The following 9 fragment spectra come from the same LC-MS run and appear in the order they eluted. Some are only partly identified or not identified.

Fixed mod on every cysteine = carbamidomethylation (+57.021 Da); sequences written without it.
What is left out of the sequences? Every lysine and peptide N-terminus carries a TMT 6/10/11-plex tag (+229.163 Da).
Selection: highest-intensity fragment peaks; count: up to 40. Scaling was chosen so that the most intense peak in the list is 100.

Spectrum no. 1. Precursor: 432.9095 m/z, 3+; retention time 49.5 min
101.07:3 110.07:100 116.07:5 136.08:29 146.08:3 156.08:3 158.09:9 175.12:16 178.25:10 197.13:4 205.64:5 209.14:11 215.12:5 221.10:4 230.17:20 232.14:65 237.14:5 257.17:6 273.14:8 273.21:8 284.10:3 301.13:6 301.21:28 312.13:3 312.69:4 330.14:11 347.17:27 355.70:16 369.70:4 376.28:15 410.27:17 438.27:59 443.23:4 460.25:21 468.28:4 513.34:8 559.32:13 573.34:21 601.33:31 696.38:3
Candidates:
1. AHYHVLN(+0.98)GR, probability 99%
Mass error: +9.9 ppm
Bond coverage: 8 of 8
Species: Desulfitobacterium hafniense
Stretches of unproven order: none
Interpreted peaks: {"110.07": "imm H", "136.08": "imm Y", "158.09": "y1-NH3", "175.12": "y1", "209.14": "int. HV-CO", "215.12": "y2-NH3", "230.17": "intact tag", "232.14": "y2", "237.14": "int. HV", "273.14": "int. HY-CO", "273.21": "a1", "301.13": "int. HY", "301.21": "b1", "330.14": "y3-NH3", "347.17": "y3", "369.70": "b4^2", "410.27": "a2", "438.27": "b2", "443.23": "y4-NH3", "460.25": "y4", "559.32": "y5", "573.34": "a3", "601.33": "b3", "696.38": "y6"}

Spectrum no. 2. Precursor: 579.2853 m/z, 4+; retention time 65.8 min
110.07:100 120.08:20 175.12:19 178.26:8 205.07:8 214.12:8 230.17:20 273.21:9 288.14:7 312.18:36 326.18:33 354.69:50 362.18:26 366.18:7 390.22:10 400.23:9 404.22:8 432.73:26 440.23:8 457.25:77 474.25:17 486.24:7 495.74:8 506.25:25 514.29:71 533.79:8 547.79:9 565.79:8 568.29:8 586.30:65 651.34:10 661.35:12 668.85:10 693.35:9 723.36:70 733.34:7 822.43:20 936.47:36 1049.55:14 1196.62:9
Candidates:
1. CGTGH(+15.99)GVGM(+15.99)FLNVHEGPQR, probability 65%
2. something unlisted, probability 35%
Interpreted peaks: {"110.07": "imm H", "120.08": "imm F", "175.12": "y1", "205.07": "int. GM(+15.99)", "214.12": "int. NV", "230.17": "intact tag", "362.18": "y6^2", "366.18": "int. VHE", "400.23": "y3", "440.23": "y4-NH3", "457.25": "y4", "486.24": "b8^2", "568.29": "y5-H2O", "586.30": "y5", "723.36": "y6", "822.43": "y7", "936.47": "y8", "1049.55": "y9", "1196.62": "y10"}

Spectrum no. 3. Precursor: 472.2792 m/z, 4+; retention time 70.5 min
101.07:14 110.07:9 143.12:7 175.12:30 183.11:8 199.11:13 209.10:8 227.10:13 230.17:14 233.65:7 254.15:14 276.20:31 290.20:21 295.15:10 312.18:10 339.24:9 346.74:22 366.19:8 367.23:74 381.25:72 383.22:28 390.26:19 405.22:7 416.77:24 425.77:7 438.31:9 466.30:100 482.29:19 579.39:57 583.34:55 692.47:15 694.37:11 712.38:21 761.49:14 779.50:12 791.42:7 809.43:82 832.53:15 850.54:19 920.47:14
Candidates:
1. HVILSAVQPETVAHR, probability 99%
Mass error: +7.4 ppm
Bond coverage: 13 of 14
Species: Desulfitobacterium hafniense
Stretches of unproven order: V7-Q8
Interpreted peaks: {"101.07": "imm Q", "110.07": "imm H", "175.12": "y1", "199.11": "int. PE-CO", "209.10": "int. AH", "227.10": "int. PE", "230.17": "intact tag", "233.65": "b2^2", "290.20": "b3^2", "295.15": "y2-NH3", "312.18": "y2", "339.24": "a1", "346.74": "b4^2", "366.19": "y3-NH3", "367.23": "b1", "381.25": "b5-H2O^2", "383.22": "y3", "390.26": "b5^2", "405.22": "y7^2", "416.77": "b6-H2O^2", "425.77": "b6^2", "438.31": "a2", "466.30": "b2", "482.29": "y4", "579.39": "b3", "583.34": "y5", "692.47": "b4", "694.37": "y6-H2O", "712.38": "y6", "761.49": "b5-H2O", "779.50": "b5", "791.42": "y7-H2O", "809.43": "y7", "832.53": "b6-H2O", "850.54": "b6", "920.47": "y8-NH3"}

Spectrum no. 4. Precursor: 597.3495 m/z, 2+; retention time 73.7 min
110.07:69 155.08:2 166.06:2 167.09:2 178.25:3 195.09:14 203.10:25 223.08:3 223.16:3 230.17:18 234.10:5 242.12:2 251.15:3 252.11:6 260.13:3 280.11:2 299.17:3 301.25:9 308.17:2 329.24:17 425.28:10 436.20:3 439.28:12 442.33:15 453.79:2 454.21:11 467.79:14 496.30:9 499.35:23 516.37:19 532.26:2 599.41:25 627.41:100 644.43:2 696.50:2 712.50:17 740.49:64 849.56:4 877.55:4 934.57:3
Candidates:
1. VLGQLHGGPS, probability 99%
Mass error: +6.5 ppm
Bond coverage: 8 of 9
Stretches of unproven order: P9-S10
Interpreted peaks: {"110.07": "imm H", "155.08": "int. GP", "167.09": "int. HG-CO", "195.09": "int. HG", "203.10": "y2", "223.16": "int. LH-CO", "230.17": "intact tag", "242.12": "y3-H2O", "251.15": "int. LH", "252.11": "int. HGG", "260.13": "y3", "299.17": "int. LGQ", "301.25": "a1", "308.17": "int. LHG", "329.24": "b1", "436.20": "y5-H2O", "439.28": "b6^2", "442.33": "b2", "454.21": "y5", "467.79": "b7^2", "496.30": "b8^2", "499.35": "b3", "599.41": "a4", "627.41": "b4", "712.50": "a5", "740.49": "b5", "849.56": "a6", "877.55": "b6", "934.57": "b7"}

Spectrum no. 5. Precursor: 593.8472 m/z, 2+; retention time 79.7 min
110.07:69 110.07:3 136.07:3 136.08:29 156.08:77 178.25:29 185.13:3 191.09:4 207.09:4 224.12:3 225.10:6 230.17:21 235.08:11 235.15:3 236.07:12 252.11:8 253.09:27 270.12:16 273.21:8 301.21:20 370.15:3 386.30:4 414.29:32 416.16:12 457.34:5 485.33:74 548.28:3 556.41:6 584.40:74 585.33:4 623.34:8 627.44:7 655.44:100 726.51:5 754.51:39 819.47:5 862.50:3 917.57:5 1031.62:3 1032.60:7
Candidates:
1. ALAVAVYNH, probability 99%
Mass error: +7.5 ppm
Bond coverage: 8 of 8
Species: Desulfitobacterium hafniense
Stretches of unproven order: none
Interpreted peaks: {"110.07": "imm H", "136.08": "imm Y", "156.08": "y1", "185.13": "int. LA", "230.17": "intact tag", "252.11": "y2-H2O", "253.09": "y2-NH3", "270.12": "y2", "273.21": "a1", "301.21": "b1", "386.30": "a2", "414.29": "b2", "416.16": "y3-NH3", "457.34": "a3", "485.33": "b3", "556.41": "a4", "584.40": "b4", "585.33": "parent-NH3^2", "627.44": "a5", "655.44": "b5", "726.51": "a6", "754.51": "b6", "917.57": "b7", "1031.62": "b8"}

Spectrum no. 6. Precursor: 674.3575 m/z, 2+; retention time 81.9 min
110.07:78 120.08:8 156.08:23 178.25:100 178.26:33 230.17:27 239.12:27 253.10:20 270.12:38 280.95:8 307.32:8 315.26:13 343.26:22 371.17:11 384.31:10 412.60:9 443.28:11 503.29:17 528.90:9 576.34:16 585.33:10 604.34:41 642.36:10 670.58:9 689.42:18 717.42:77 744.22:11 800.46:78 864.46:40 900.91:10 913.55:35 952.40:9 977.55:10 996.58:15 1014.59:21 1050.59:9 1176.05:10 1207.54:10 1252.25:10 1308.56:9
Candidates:
1. LCTLM(+15.99)ITHN, probability 99%
Mass error: +8.5 ppm
Bond coverage: 7 of 8
Species: Desulfitobacterium hafniense
Stretches of unproven order: H8-N9
Interpreted peaks: {"110.07": "imm H", "230.17": "intact tag", "239.12": "int. TH", "253.10": "y2-NH3", "270.12": "y2", "315.26": "a1", "343.26": "b1", "371.17": "y3", "503.29": "b2", "576.34": "a3", "604.34": "b3", "642.36": "parent-CH4SO^2", "689.42": "a4", "717.42": "b4", "800.46": "b5-CH4SO", "864.46": "b5", "913.55": "b6-CH4SO", "977.55": "b6"}

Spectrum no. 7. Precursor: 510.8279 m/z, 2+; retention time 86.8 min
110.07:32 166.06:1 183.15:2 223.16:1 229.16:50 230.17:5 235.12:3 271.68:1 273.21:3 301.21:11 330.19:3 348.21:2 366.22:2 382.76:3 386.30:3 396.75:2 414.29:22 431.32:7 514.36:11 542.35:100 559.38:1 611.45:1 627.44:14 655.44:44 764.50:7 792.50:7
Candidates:
1. ALQIHPL, probability 95%
Mass error: +8.0 ppm
Bond coverage: 5 of 6
Species: Desulfitobacterium hafniense
Stretches of unproven order: P6-L7
Interpreted peaks: {"110.07": "imm H", "229.16": "y2", "230.17": "intact tag", "235.12": "int. HP", "273.21": "a1", "301.21": "b1", "348.21": "y3-H2O", "366.22": "y3", "386.30": "a2", "396.75": "b5^2", "414.29": "b2", "514.36": "a3", "542.35": "b3", "627.44": "a4", "655.44": "b4", "764.50": "a5", "792.50": "b5"}

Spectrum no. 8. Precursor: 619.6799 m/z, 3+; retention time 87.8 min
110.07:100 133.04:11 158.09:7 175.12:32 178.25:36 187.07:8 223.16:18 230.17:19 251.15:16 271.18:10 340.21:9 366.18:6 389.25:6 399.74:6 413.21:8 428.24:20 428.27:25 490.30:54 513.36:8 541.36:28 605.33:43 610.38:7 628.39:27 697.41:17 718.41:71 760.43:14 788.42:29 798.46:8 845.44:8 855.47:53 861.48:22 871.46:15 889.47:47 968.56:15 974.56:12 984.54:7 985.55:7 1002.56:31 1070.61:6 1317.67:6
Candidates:
1. PTLSCTLHLDTTIR, probability 99%
Mass error: +8.1 ppm
Bond coverage: 11 of 13
Species: Desulfitobacterium hafniense
Stretches of unproven order: P1-T2, T12-I13
Interpreted peaks: {"110.07": "imm H", "133.04": "imm C(cam)", "158.09": "y1-NH3", "175.12": "y1", "223.16": "int. LH-CO", "230.17": "intact tag", "251.15": "int. LH", "271.18": "y2-NH3", "366.18": "int. HLD", "389.25": "y3", "428.24": "y7^2", "428.27": "b2", "490.30": "y4", "513.36": "a3", "541.36": "b3", "605.33": "y5", "610.38": "b4-H2O", "628.39": "b4", "718.41": "y6", "760.43": "a5", "788.42": "b5", "855.47": "y7", "861.48": "a6", "871.46": "b6-H2O", "889.47": "b6", "968.56": "y8", "974.56": "a7", "984.54": "b7-H2O", "985.55": "b7-H2O isotope", "1002.56": "b7"}

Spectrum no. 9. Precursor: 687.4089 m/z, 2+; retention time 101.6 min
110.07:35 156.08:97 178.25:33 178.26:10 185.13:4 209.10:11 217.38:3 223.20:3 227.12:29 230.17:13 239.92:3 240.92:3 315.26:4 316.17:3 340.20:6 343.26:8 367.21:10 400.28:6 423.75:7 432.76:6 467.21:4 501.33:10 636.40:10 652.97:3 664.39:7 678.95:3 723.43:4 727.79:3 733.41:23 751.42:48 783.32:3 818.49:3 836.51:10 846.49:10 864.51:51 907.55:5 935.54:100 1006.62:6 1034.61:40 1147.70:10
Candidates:
1. IGTYSLAVLAH, probability 99%
Mass error: +8.4 ppm
Bond coverage: 10 of 10
Species: Desulfitobacterium hafniense
Stretches of unproven order: none
Interpreted peaks: {"110.07": "imm H", "156.08": "y1", "185.13": "int. LA", "209.10": "y2-H2O", "227.12": "y2", "230.17": "intact tag", "315.26": "a1", "340.20": "y3", "343.26": "b1", "400.28": "b2", "501.33": "b3", "636.40": "a4", "664.39": "b4", "723.43": "a5", "733.41": "b5-H2O", "751.42": "b5", "836.51": "a6", "846.49": "b6-H2O", "864.51": "b6", "907.55": "a7", "935.54": "b7", "1006.62": "a8", "1034.61": "b8", "1147.70": "b9"}

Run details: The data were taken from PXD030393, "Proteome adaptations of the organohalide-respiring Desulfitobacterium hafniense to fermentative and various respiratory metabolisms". The sample was obtained from Desulfitobacterium hafniense DCB-2. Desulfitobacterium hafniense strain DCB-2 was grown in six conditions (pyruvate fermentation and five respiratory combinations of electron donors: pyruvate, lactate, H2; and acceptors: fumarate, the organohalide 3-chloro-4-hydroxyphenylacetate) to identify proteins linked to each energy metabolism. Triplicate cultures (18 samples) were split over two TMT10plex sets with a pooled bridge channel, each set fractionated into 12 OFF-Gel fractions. Sample conditions: strain: DCB-2; material: cells; extract: OFF-Gel peptide fraction; fraction: 10. The proteins were cleaved with trypsin. Instrument: Orbitrap Fusion Lumos, HCD.